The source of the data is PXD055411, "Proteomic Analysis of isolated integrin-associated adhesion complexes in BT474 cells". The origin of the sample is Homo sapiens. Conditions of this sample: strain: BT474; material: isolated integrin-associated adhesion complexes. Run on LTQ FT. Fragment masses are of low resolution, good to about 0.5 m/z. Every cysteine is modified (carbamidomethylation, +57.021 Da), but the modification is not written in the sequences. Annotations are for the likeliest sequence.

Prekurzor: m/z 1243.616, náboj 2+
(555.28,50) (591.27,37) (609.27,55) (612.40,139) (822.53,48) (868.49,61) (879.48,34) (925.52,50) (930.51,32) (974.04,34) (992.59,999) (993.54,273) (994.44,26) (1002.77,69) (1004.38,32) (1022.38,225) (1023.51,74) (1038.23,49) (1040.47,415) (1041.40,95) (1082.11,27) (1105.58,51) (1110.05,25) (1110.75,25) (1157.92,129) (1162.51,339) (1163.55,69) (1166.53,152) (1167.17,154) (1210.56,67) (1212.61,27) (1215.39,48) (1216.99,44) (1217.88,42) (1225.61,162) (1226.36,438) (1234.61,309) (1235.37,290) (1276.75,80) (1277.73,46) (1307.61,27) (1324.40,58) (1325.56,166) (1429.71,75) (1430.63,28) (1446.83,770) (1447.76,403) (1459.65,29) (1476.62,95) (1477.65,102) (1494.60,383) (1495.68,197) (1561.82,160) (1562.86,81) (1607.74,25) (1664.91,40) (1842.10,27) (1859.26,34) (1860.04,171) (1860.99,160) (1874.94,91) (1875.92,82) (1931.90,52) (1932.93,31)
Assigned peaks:
555.28 y5
609.27 b8-H2O
612.40 y6
822.53 y8
879.48 y9
925.52 b11
930.51 y19++
992.59 y10
993.54 y10 13C
1022.38 b12-H2O
1040.47 b12
1041.40 b12 13C
1105.58 y11
1162.51 y12
1163.55 y12 13C
1210.56 b14
1215.39 y26++
1234.61 prec-H2O++
1276.75 y13
1277.73 y13 13C
1307.61 b15-NH3
1429.71 y15-NH3
1430.63 y15-NH3 13C
1446.83 y15
1447.76 y15 13C
1476.62 b17-H2O
1477.65 b17-NH3
1494.60 b17
1495.68 b17 13C
1561.82 y16
1562.86 y16 13C
1607.74 b18
1664.91 b19
1842.10 y19-H2O
1860.04 y19
1860.99 y19 13C
1874.94 b21
1875.92 b21 13C
1931.90 b22
1932.93 b22 13C
Proposed peptides: {"GP(ox)P(ox)GSAGAP(ox)GKDGLNGLP(ox)GPIGPP(ox)GP(ox)R": "very weak", "GP(ox)P(ox)GSAGAP(ox)GKDGLNGLP(ox)GPIGP(ox)P(ox)GPR": "very weak", "GP(ox)P(ox)GSAGAP(ox)GKDGLNGLP(ox)GPIGP(ox)PGP(ox)R": "very weak"}
These differ only in where the modification sits.
Protein match: Collagen alpha-1(I) chain (COL1A1, P02452) | Location: 1142-1168 | Protein's organism: Homo sapiens | Observed mass: 2485.217 Da